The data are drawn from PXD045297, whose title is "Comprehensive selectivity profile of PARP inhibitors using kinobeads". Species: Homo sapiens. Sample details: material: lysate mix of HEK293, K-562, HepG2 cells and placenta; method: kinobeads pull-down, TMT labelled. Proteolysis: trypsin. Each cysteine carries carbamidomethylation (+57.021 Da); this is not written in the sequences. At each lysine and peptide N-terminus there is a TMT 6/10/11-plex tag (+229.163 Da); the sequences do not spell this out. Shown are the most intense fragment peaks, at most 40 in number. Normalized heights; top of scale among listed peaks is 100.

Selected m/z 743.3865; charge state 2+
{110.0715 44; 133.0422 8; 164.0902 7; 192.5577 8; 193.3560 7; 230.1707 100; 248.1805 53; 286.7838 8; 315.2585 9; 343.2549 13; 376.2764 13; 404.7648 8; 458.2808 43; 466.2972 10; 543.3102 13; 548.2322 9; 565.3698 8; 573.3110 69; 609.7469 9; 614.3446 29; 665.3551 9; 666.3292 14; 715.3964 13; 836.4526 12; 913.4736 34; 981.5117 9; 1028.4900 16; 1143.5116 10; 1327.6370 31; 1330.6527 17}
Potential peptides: {"LDDFTCEK": "probable"}
Modifications: only the fixed ones
Chemical formula: C59[13C]8H106N12[15N]2O21S
Monoisotopic mass: 1484.7587 Da
Precursor mass error: -0.2 ppm
Source protein: Dual specificity testis-specific protein kinase 2 (TESK2, Q96S53)
Protein positions: 56-63
Protein's organism: Homo sapiens
Neutral mass: 1484.758 Da
Stretches of unproven order: F4-T5, C6-E7
Peak identities:
- 133.04: imm C(cam)
- 230.17: whole tag
- 315.26: a1
- 343.25: b1
- 376.28: y1
- 458.28: b2
- 573.31: b3
- 665.36: y3
- 913.47: y5
- 1028.49: y6
- 1143.51: y7